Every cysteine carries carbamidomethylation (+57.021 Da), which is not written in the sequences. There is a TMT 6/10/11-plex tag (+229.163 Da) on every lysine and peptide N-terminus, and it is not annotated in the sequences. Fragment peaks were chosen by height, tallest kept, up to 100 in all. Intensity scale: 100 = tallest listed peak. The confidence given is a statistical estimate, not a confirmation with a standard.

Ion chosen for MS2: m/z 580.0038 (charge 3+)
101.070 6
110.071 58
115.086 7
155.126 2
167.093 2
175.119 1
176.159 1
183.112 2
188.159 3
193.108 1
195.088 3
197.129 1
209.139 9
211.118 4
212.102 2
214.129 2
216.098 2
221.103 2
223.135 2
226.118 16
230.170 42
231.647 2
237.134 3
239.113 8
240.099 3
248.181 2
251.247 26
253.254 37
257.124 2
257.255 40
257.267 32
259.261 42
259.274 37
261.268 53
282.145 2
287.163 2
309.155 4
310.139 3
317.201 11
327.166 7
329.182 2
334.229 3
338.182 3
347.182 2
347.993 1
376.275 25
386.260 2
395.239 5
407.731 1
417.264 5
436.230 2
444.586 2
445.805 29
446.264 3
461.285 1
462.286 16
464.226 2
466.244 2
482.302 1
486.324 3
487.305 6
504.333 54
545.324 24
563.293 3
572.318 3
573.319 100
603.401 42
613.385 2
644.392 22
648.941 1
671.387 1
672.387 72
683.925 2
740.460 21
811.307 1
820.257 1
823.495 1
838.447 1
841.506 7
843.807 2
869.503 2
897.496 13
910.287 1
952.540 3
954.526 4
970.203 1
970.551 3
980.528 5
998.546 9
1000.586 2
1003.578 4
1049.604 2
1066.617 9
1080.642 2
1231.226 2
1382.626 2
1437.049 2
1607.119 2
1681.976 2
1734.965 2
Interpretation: SQQVPQTHVQK - 0.99
Molecular formula: C70[13C]8H130N20[15N]2O22
Theoretical neutral mass: 1736.9939 Da
Mass error: -2.5 ppm
Protein match: Methyltransferase FkbM domain-containing protein (MGAL_10B079460, A0A8B6DT32)
Position in protein: 1105-1115
Organism: Mytilus galloprovincialis
Order not shown by the fragments: P5-Q6
Matched peaks: 573.319 = b3 | 672.387 = b4 | 110.071 = imm H | 504.333 = y2 | 603.401 = y3 | 230.170 = tag ion | 376.275 = y1 | 545.324 = a3 | 644.392 = a4 | 740.460 = y4 | 226.118 = internal PQ | 897.496 = b6 | 317.201 = b1 | 998.546 = b7 | 209.139 = internal HV-CO | 1066.617 = y7 | 239.113 = internal TH | 841.506 = y5 | 327.166 = internal PQT | 101.070 = imm Q | 487.305 = y2-NH3 | 417.264 = a2 | 980.528 = b7-H2O | 309.155 = internal PQT-H2O | 211.118 = internal TH-CO | 237.134 = internal HV | 338.182 = internal THV | 486.324 = y2-H2O | 563.293 = internal PQTHV | 970.551 = a7 | 952.540 = y6-NH3 | 869.503 = p²⁺ | 257.124 = internal QQ | 221.103 = internal TH-H2O | 464.226 = internal PQTH | 823.495 = y5-H2O | 197.129 = internal VP

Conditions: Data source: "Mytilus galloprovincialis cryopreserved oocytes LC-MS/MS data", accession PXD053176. Derived from Mytilus galloprovincialis. Digestion was done with trypsin. The mass spectrometer used for acquisition was LTQ Orbitrap Elite.